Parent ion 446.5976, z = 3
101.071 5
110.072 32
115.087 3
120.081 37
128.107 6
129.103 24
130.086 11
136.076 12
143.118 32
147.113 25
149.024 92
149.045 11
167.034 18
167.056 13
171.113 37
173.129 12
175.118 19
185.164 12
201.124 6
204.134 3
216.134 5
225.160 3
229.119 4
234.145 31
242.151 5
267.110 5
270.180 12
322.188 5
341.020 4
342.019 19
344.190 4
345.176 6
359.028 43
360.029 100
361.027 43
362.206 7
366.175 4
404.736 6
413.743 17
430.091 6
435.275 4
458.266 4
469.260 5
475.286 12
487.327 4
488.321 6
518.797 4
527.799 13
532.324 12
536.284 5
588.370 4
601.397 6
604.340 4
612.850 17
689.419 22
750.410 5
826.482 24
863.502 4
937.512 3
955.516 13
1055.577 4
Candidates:
#1 IGIVEHTLLQSK (confidence 0.99)
Modified residues: none
Chemical formula: C60H104N16O18
Monoisotopic mass: 1336.7715 Da
Error: -0.4 ppm
Explained intensity: 43%
Protein's organism: Homo sapiens
Precursor neutral mass: 1336.771 Da
Residues whose order the peaks leave open: none
Ions assigned: [(147.113, "y1"), (234.145, "y2"), (362.206, "y3"), (475.286, "y4"), (588.370, "y5"), (689.419, "y6"), (826.482, "y7"), (413.743, "y7++"), (955.516, "y8"), (527.799, "y9++"), (612.850, "y11++"), (171.113, "b2"), (750.410, "b7"), (863.502, "b8"), (129.103, "y1-H2O"), (130.086, "y1-NH3"), (216.134, "y2-H2O"), (344.190, "y3-H2O"), (345.176, "y3-NH3"), (458.266, "y4-NH3"), (404.736, "y7-H2O++"), (937.512, "y8-H2O"), (469.260, "y8-H2O++"), (518.797, "y9-H2O++"), (604.340, "y11-NH3++"), (143.118, "a2"), (270.180, "GIV internal"), (366.175, "VEH internal"), (101.071, "Q immonium"), (110.072, "H immonium")]

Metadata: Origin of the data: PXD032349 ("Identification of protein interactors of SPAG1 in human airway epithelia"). The specimen is from Homo sapiens. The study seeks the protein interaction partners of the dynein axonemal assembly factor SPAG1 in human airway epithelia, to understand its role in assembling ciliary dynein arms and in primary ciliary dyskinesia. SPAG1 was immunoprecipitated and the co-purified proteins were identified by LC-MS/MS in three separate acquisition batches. The proteins were cleaved with trypsin. Instrument: Q Exactive HF, HCD.